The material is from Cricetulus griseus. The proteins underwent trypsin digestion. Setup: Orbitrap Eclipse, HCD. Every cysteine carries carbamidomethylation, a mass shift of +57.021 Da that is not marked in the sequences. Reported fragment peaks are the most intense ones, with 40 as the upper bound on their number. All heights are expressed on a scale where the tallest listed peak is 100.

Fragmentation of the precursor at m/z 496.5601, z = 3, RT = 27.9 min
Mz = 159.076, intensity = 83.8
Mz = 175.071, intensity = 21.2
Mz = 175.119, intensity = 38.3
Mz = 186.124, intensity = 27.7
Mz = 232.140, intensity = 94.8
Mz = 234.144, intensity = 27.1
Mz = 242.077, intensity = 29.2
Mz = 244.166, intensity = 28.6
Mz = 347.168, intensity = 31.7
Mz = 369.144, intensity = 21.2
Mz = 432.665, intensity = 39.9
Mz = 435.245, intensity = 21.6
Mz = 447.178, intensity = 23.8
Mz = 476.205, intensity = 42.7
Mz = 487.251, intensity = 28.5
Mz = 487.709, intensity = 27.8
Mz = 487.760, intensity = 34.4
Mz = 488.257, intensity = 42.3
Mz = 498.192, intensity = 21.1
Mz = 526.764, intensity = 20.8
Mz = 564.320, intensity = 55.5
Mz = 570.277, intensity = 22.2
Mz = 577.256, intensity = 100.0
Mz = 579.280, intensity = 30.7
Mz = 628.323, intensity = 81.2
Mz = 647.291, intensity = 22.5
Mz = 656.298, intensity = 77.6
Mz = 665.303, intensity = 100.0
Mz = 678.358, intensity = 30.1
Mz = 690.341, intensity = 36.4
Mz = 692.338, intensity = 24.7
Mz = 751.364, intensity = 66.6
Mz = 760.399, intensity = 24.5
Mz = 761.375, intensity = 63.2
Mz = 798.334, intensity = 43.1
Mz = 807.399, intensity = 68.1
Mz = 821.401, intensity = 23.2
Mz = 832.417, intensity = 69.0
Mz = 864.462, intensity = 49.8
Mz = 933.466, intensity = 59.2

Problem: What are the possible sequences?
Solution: SAGDSHTAALTEDGR
ID confidence: secure, 99%

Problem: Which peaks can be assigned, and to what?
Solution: 175.12 -> y1 | 232.14 -> y2 | 347.17 -> y3 | 476.21 -> y4 | 577.26 -> y5 | 690.34 -> y6 | 761.38 -> y7 | 832.42 -> y8 | 933.47 -> y9 | 579.28 -> y11^2 | 665.30 -> y13^2 | 159.08 -> b2 | 798.33 -> b9 | 526.76 -> y10-18^2 | 570.28 -> y11-18^2 | 656.30 -> y13-18^2

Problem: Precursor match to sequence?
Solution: Theoretical m/z 496.5622; mass error -4.3 ppm.

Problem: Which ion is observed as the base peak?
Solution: At m/z 577.256 the ion is y5, which denotes the last 5 residues (TEDGR), charge 1+.

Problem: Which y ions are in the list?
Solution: y1, y2, y3, y4, y5, y6, y7, y8, y9, y11 and y13.